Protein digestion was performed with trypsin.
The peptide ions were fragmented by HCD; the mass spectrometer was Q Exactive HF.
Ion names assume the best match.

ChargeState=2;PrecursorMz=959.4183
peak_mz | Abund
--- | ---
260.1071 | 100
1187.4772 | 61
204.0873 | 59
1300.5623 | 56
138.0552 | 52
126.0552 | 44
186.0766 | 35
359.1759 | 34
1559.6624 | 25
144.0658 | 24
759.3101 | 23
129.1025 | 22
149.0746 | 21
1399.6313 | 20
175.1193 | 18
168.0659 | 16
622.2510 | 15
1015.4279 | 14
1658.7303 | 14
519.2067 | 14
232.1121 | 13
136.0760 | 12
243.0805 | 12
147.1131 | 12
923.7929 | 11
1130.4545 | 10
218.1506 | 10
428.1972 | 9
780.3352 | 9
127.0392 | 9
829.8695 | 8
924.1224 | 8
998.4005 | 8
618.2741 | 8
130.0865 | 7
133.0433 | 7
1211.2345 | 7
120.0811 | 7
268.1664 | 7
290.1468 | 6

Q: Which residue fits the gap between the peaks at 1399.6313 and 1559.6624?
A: Peak-to-peak difference 160.0311; matches cysteine (C) with carbamidomethylation, residue mass 160.0306.

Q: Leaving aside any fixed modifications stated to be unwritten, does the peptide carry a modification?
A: Modified: yes (carbamidomethylation on C4 and carbamidomethylation on C12).

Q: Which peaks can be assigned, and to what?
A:
mz,ion
147.1131,y1
218.1506,y2
622.2510,y5
759.3101,y6
1015.4279,y8
1130.4545,y9
1187.4772,y10
1300.5623,y11
1399.6313,y12
1559.6624,y13
780.3352,y13++
1658.7303,y14
829.8695,y14++
260.1071,b2
359.1759,b3
519.2067,b4
618.2741,b5
129.1025,y1-H2O
130.0865,y1-NH3
998.4005,y8-NH3
243.0805,b2-NH3
232.1121,a2
133.0433,Imm-C(cam)

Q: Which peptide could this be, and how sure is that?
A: MQVC[Carbamidomethyl]VLGDQQHC[Carbamidomethyl]DEAK
Confidence in the match: very high, 99%

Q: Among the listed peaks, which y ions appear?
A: y1, y2, y5, y6, y8, y9, y10, y11, y12, y13 and y14.

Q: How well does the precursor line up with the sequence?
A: Expected m/z 959.4162; deviation +2.2 ppm.

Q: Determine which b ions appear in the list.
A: b2, b3, b4 and b5.

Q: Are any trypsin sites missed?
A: There are none.